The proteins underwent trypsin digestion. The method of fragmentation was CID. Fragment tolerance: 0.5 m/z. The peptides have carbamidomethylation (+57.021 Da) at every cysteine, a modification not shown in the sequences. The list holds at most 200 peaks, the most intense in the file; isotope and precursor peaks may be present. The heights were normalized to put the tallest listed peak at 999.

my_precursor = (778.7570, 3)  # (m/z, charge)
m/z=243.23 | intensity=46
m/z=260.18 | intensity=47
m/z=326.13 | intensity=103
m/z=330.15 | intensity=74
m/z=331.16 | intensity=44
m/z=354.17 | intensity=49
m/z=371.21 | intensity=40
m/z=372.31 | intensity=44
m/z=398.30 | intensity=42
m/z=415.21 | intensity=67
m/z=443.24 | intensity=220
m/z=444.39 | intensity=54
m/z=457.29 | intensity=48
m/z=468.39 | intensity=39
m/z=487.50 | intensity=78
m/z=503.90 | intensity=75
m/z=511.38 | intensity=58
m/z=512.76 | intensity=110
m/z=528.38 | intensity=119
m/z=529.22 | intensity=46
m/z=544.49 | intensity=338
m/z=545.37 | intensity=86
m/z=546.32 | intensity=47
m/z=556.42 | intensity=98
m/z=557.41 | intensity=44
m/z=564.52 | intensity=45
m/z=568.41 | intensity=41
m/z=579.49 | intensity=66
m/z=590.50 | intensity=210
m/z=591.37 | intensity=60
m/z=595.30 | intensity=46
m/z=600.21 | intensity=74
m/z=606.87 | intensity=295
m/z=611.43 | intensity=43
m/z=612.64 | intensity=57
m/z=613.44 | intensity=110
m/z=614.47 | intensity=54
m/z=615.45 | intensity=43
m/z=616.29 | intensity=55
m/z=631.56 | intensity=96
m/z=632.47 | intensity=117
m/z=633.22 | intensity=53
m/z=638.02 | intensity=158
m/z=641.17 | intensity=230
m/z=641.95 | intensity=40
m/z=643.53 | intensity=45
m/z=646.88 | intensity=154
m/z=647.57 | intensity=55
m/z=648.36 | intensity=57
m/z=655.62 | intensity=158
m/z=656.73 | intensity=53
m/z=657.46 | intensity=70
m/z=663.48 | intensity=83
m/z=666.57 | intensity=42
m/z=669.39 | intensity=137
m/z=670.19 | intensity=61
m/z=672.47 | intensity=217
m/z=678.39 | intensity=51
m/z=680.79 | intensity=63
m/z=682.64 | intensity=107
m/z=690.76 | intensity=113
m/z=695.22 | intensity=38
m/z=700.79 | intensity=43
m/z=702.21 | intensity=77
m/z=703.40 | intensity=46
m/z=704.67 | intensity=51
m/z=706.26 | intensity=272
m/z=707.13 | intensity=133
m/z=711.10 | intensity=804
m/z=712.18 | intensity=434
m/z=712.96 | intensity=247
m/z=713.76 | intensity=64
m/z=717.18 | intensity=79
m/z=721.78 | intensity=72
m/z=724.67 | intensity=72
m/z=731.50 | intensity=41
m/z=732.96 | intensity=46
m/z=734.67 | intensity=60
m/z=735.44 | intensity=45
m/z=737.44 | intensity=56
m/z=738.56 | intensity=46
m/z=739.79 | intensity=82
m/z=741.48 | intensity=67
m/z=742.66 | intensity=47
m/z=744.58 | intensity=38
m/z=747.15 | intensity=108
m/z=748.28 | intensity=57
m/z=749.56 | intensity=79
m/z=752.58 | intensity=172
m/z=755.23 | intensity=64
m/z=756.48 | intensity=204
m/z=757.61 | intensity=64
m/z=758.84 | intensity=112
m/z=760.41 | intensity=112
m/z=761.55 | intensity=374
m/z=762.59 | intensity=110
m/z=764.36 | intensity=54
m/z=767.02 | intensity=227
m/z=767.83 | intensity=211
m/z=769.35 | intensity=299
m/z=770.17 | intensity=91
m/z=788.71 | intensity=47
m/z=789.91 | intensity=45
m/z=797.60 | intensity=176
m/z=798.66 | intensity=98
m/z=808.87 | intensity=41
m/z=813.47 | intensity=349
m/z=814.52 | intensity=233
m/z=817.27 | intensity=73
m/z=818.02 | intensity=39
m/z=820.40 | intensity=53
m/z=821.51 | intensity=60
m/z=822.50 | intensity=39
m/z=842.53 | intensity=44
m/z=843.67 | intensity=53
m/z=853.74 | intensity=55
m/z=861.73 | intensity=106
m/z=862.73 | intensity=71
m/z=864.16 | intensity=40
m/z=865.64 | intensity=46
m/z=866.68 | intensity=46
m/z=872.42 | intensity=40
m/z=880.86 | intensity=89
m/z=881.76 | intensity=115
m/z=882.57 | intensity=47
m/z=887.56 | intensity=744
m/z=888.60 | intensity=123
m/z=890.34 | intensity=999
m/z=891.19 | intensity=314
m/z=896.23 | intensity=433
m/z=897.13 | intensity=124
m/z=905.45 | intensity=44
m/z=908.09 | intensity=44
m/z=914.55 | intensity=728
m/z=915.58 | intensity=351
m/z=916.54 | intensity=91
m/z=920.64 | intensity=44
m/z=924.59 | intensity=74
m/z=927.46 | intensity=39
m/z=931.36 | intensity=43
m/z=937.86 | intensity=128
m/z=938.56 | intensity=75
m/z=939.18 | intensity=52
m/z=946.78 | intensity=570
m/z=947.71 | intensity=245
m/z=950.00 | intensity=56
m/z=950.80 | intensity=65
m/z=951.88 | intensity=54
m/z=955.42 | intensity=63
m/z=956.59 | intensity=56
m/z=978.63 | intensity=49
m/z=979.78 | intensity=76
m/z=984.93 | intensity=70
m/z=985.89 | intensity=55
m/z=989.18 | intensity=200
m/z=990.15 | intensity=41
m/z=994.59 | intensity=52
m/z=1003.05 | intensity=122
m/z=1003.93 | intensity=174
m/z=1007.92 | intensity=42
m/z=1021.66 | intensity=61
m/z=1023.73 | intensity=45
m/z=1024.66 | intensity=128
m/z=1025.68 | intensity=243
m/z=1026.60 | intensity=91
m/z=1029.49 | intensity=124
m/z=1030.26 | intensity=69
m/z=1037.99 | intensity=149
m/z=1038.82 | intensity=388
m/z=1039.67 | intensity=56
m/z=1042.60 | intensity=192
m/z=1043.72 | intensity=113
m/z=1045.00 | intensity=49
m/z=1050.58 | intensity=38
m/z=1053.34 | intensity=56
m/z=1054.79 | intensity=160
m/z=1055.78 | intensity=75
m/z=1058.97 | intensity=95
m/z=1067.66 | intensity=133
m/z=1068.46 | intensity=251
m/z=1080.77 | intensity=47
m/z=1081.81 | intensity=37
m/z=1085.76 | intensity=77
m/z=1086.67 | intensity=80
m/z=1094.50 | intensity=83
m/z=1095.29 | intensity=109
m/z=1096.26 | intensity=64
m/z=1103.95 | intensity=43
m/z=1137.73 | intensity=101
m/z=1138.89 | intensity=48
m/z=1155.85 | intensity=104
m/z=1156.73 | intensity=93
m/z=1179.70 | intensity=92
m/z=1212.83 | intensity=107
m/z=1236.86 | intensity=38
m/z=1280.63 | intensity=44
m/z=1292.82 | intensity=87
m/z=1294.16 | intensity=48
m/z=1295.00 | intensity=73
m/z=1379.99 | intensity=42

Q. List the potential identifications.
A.
- AEELLGKTLVTHQTGPDGQVIK (99%)

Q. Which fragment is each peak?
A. y2 (260.18) | b4 (443.24) | b4 isotope (444.39) | y5 (544.49) | y5 isotope (545.37) | b5 (556.42) | b5 isotope (557.41) | y11++ (590.50) | b6 (613.44) | b6 isotope (614.47) | b12-H2O++ (638.02) | y12++ (641.17) | b12++ (646.88) | y13++ (690.76) | b13++ (711.10) | b7 (741.48) | y14++ (747.15) | b14-H2O++ (752.58) | y7 (756.48) | y7 isotope (757.61) | b14++ (761.55) | y15++ (797.60) | y8 (813.47) | y8 isotope (814.52) | b8 (842.53) | y16++ (861.73) | y17++ (890.34) | b17++ (896.23) | y9 (914.55) | y9 isotope (915.58) | y18++ (946.78) | y19++ (1003.05) | y10-H2O (1024.66) | b20++ (1037.99) | y10 (1042.60) | y10 isotope (1043.72) | b10 (1054.79) | b10 isotope (1055.78) | y20++ (1067.66) | b21++ (1094.50) | b11 (1155.85) | b11 isotope (1156.73) | y11 (1179.70) | y12 (1280.63) | b12 (1292.82)

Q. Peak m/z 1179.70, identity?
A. m/z 1179.70: y11, the last 11 residues (HQTGPDGQVIK), charge 1+.